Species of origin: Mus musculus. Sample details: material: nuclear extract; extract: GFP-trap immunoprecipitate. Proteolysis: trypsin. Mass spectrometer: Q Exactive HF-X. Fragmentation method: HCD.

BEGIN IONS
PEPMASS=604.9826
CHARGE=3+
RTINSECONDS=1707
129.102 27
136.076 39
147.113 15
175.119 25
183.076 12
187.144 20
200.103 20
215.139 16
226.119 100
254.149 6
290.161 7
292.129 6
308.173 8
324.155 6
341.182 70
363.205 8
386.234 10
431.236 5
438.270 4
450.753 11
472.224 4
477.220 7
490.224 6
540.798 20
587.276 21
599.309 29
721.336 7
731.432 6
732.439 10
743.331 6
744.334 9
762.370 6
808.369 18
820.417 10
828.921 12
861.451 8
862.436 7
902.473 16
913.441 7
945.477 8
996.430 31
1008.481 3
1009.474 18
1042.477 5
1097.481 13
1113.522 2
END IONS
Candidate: RQLEEQEEALRQQR (fairly confident)
Modified residues: none
Precursor mass error: +1.2 ppm
Share of listed intensity explained: 17%
Protein match: Death-inducer obliterator 1 (Dido1, Q8C9B9)
Residues: 1483-1496
Taxon: Mus musculus
Peak labels:
175.119  y1 +R
431.236  y3 +QQ
386.234  y6 2+ +ALR
450.753  y7 2+ +E
828.921  y13 2+
913.441  b7
1042.477  b8 +E
1113.522  b9 +A
820.417  y13-NH3 2+
599.309  p-NH3 3+